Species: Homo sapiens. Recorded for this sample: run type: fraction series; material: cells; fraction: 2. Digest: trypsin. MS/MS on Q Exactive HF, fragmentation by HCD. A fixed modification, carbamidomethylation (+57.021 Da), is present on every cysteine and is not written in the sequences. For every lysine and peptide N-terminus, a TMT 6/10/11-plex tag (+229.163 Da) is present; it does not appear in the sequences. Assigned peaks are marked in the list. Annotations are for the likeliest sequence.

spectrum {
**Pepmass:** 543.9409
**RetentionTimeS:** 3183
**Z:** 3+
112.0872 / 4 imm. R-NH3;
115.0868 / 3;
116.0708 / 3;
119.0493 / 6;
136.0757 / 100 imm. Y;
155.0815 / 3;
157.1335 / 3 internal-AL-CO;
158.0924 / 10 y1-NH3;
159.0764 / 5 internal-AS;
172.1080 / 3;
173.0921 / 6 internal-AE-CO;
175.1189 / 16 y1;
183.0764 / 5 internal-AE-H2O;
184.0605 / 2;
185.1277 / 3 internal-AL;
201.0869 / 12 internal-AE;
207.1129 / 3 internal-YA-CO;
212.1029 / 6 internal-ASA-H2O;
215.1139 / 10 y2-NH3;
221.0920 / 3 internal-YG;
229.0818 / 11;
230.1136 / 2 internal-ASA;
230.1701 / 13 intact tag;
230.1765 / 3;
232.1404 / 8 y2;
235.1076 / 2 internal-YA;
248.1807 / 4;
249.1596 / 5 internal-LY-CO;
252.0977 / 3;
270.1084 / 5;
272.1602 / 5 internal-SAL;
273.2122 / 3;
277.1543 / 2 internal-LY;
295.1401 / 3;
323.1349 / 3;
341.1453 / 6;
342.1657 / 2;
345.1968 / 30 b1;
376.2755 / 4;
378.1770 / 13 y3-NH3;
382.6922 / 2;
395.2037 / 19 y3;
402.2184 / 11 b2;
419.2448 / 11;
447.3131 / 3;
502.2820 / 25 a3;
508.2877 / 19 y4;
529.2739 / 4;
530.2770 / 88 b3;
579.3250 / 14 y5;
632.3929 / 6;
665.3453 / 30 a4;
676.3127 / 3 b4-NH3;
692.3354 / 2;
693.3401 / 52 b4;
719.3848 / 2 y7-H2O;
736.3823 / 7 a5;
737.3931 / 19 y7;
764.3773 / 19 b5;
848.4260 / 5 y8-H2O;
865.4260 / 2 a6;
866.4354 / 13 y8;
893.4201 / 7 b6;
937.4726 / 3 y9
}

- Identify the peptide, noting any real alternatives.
  N(+0.98)GQYAEASALYGR [0.99]